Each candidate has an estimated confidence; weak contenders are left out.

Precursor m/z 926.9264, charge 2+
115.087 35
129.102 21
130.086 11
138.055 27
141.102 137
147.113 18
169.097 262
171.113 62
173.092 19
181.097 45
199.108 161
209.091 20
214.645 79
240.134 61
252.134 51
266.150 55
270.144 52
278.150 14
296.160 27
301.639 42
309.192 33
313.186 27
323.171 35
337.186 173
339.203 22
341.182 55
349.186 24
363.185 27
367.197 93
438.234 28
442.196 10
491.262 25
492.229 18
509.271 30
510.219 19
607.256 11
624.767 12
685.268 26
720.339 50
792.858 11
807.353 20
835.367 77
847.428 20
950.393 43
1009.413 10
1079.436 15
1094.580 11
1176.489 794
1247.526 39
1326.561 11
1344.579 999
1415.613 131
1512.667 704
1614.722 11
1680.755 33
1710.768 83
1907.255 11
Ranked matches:
1) ATPAPAPAPEDDLDESEK, 0.70
2) AAPTPAPAPEDDLDESEK, 0.30
What each peak is, taking the likeliest candidate:
- y1, 147.11
- y3, 363.19
- y4, 492.23
- y5, 607.26
- y6, 720.34
- y7, 835.37
- y8, 950.39
- y9, 1079.44
- y10, 1176.49
- y11, 1247.53
- y12, 1344.58
- y13, 1415.61
- y14, 1512.67
- y16, 1680.76
- b2, 173.09
- b3, 270.14
- b4, 341.18
- b5, 438.23
- b6, 509.27
- y1-H2O, 129.10
- y1-NH3, 130.09
- y12-H2O, 1326.56
- b3-H2O, 252.13
- b4-H2O, 323.17
- b6-H2O, 491.26
- a4, 313.19
- int(PA-CO), 141.10
- int(PA), 169.10
- int(TP-CO), 171.11
- int(TP-H2O), 181.10
- int(TP), 199.11
- int(APA), 240.13
- int(PAP), 266.15
- int(PAPA), 337.19
- int(TPAP), 367.20
- int(PAPED), 510.22
- int(PEDDLD), 685.27

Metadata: Sample from Xenopus laevis. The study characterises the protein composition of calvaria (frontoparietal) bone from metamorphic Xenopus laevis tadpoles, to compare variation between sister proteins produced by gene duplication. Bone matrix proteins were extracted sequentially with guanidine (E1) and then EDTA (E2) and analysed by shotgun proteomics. Recorded for this sample: material: calvaria bone (frontoparietal); time: stage NF60 (metamorphic tadpole). Digest: trypsin. The spectra were recorded on Q Exactive HF-X. Charge deconvolution was applied to those fragments whose charge was readable.